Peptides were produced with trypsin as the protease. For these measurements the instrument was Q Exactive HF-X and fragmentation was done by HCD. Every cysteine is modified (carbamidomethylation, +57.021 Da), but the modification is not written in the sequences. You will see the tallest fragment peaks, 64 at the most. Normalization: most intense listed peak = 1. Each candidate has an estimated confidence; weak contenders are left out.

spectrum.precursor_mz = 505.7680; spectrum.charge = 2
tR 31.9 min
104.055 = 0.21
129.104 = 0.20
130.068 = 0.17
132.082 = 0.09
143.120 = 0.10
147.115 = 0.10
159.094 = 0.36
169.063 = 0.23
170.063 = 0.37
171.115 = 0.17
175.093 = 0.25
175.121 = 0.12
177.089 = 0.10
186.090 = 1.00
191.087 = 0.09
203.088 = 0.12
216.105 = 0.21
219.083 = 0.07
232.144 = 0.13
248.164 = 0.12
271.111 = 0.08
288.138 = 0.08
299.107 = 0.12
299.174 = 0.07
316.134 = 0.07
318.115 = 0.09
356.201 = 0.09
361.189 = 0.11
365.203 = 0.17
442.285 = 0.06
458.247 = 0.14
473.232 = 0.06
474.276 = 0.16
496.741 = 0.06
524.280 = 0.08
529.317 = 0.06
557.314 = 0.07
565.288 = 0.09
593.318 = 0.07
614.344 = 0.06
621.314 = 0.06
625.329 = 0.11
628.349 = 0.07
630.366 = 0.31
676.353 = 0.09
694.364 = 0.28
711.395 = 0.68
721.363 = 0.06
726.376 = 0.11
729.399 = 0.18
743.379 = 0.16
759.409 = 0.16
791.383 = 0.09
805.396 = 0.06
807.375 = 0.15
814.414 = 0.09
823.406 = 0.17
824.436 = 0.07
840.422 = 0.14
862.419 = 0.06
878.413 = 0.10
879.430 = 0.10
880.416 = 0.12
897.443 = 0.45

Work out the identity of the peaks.
y8 897.443
y1-H2O 129.104
b2 171.115
y7 840.422
y2 248.164
y8-NH3 880.416
y5 625.329
y6 726.376
y8-H2O 879.430
y1 147.115
a2 143.120
y4 524.280

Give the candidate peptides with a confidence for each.
IGNTTFETK (99%)
Probable second peptide in the scan: MADAM(+15.99)IEGR/2 at m/z 505.23, with y1 175.121, b2 203.088, y2 232.144, b3 318.115, y3 361.189, y4 474.276, y5 621.314, y7 807.375, y8 878.413